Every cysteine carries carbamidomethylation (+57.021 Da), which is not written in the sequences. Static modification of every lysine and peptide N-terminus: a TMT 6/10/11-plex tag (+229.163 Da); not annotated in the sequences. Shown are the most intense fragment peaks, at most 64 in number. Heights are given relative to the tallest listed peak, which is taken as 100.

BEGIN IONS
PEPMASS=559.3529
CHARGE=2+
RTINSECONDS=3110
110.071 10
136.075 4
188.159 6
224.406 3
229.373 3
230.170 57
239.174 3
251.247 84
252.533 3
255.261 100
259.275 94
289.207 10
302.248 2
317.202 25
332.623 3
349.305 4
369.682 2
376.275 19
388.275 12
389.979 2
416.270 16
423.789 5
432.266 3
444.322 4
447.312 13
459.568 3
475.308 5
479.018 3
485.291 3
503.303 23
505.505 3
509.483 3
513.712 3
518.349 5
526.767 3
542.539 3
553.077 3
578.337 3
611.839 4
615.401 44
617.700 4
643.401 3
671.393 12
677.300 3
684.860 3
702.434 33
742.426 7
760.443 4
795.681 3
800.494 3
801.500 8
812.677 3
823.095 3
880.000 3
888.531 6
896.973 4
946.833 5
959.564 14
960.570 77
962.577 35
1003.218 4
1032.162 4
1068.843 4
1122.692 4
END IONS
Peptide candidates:
#1 SVSPAAK, probability 0.99
Modifications: only the fixed ones
Chemical formula: C44[13C]8H90N10[15N]2O14
Error: +0.4 ppm
Explained intensity: 35%
Cleavages seen: 6 of 6
Observed mass: 1116.691 Da
Annotation: cleaved tag = 230.170, y4+ = 615.401, y5+ = 702.434, b1+ = 317.202, b3+ = 503.303, y1+ = 376.275, b2+ = 416.270, y2+ = 447.312, a2+ = 388.275, b5+ = 671.393, a1+ = 289.207, y6+ = 801.500, b6+ = 742.426, a3+ = 475.308, y3+ = 518.349, b3-H2O+ = 485.291, a5+ = 643.401

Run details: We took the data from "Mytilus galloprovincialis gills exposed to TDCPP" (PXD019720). The biological material was derived from Mytilus galloprovincialis. Recorded for this sample: run type: fraction series; material: gills; mixed conditions: control, solvent control (acetone) and TDCPP 10 µg/L at 7 and 28 days; extract: high pH reversed-phase peptide fraction; fraction: fraction 6. Enzymatic digestion was performed using trypsin. Tandem mass spectra were obtained on LTQ Orbitrap Elite.